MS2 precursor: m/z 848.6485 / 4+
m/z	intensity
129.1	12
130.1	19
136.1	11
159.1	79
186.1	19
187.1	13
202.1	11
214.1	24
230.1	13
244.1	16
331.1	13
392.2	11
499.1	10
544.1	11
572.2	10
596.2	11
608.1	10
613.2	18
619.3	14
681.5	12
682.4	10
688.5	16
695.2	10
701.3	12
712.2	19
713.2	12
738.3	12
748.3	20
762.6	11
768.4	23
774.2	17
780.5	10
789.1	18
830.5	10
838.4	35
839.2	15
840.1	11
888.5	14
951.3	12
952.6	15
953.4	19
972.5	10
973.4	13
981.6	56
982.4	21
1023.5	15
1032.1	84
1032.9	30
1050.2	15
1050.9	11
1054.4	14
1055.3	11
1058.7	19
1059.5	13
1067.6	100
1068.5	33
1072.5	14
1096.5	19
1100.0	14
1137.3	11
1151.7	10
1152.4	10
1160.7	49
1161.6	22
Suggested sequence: VNSNESVVGWWATGNDVTNHSSVIHEYYAR [99%]
Modified residues: none
Elemental formula: C149H215N43O49
Calculated mass: 3390.5654 Da
Precursor error: -0.1 ppm
Intensity explained: 54%
Bonds covered: 14 of 29
Precursor neutral mass: 3390.565 Da
Explained peaks:
136.1  imm. Y
159.1  imm. W
186.1  a2+
214.1  b2+
392.2  y3-NH3+
544.1  b5+
572.2  y4+
613.2  b6-H2O+ or y10++
681.5  y11++
701.3  y5+
712.2  y19+++ or b7-H2O+
738.3  y12++
774.2  y20+++
789.1  y13++
838.4  y6+
839.2  y6+ 13C
951.3  y7+
953.4  y16++
981.6  y17++
1032.1  y18++
1054.4  b10-H2O+ or y28-H2O+++
1067.6  y19++
1072.5  b10+
1160.7  y20++

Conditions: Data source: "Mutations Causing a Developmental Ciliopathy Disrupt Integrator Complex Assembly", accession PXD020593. The study covers Drosophila melanogaster and Homo sapiens. Conditions of this sample: strain: S2. Enzyme used for proteolysis: trypsin. Mass spectrometer used: Orbitrap Fusion. Fragments were measured at unit resolution, so match them within 0.5 m/z.